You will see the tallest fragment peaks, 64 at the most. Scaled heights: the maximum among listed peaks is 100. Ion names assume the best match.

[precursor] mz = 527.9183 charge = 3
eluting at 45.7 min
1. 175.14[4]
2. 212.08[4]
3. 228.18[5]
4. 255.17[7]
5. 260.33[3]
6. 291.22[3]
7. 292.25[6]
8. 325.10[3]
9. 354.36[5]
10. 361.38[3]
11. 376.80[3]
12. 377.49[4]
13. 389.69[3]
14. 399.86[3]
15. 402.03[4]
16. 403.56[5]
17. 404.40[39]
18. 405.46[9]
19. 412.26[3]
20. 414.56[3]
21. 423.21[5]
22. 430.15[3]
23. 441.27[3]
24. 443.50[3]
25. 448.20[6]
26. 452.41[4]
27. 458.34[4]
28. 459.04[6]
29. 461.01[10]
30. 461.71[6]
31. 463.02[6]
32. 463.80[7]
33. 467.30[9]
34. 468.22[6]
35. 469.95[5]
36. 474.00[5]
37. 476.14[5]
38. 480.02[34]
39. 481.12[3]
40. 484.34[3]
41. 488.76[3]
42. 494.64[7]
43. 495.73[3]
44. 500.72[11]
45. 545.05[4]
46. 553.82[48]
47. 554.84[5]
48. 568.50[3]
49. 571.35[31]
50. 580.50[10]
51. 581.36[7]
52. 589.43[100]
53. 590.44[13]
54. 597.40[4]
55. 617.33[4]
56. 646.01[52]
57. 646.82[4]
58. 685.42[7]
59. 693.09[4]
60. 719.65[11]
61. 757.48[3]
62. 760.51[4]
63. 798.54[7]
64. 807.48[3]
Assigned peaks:
- y1 +R, 175.14
- y6, 807.48
- y6++, 404.40
- y9++ +SPD, 553.82
- y10++ +A, 589.43
- y11++ +I, 646.01
- y12++ +M[Oxidation], 719.65
- y12+++, 480.02
- b3 +GSM[Oxidation], 292.25
- y10-H2O++, 580.50
Matches: {"GSM[Oxidation]IASPDPEKMFR": "99%"}
PTMs: oxidation on M3; Chemical formula: C67H108N18O22S2; Calculated mass: 1580.7327 Da; Backbone bonds with an ion: 6 of 13; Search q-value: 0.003; Order taken from the database: G1-S2, S6-D8, P9-F13

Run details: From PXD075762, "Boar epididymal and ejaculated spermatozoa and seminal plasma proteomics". The sample was taken from Sus scrofa domesticus. Recorded for this sample: strain: Pietrain; material: ejaculated spermatozoa; health: mature fertile; fraction: gel band 3; extract: SDS extraction, SDS-PAGE in-gel tryptic digest. Proteins were digested with trypsin. The instrument was LTQ Orbitrap Velos, and the fragmentation method was CID. Fragment m/z values are accurate only to about 0.5.